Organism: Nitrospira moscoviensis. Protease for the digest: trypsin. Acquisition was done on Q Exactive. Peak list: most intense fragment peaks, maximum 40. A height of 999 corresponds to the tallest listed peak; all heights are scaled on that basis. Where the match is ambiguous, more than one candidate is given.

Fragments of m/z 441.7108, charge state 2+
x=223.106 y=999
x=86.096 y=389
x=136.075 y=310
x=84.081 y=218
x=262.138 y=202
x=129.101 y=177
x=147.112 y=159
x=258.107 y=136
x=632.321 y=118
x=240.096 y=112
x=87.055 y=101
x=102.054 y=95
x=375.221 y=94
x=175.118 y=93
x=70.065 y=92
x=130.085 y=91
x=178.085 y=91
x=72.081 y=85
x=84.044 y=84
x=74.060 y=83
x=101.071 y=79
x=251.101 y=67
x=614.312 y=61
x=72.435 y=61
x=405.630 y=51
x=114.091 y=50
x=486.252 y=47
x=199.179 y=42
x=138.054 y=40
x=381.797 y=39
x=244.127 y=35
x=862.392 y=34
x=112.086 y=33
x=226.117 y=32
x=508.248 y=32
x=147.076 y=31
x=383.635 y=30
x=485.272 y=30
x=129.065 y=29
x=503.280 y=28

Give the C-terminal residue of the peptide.
It is lysine (K).

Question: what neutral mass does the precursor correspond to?
Multiplying (m/z − 1.00728) by 2 gives a neutral mass of 881.407 Da.

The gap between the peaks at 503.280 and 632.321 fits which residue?
The separation is 129.041, consistent with glutamate (E) at residue mass 129.043.

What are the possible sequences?
SYEQIDK (confidence 99%)

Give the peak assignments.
[(147.11, "y1 +K"), (262.14, "y2 +D"), (375.22, "y3 +I"), (503.28, "y4 +Q"), (632.32, "y5 +E"), (251.10, "b2 +SY"), (129.10, "y1-H2O"), (130.09, "y1-NH3"), (244.13, "y2-H2O"), (485.27, "y4-H2O"), (486.25, "y4-NH3"), (614.31, "y5-H2O"), (223.11, "a2"), (240.10, "internal-EQ-H2O"), (258.11, "internal-EQ"), (84.04, "immonium E-H2O"), (84.08, "immonium K-NH3"), (86.10, "immonium L/I"), (101.07, "immonium Q"), (102.05, "immonium E"), (136.08, "immonium Y")]

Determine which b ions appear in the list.
b2.

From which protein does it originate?
Nif-specific regulatory protein NifA (nifA, A0A0K2GIZ6), residues 167 to 173.

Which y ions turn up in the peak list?
y1, y2, y3, y4 and y5.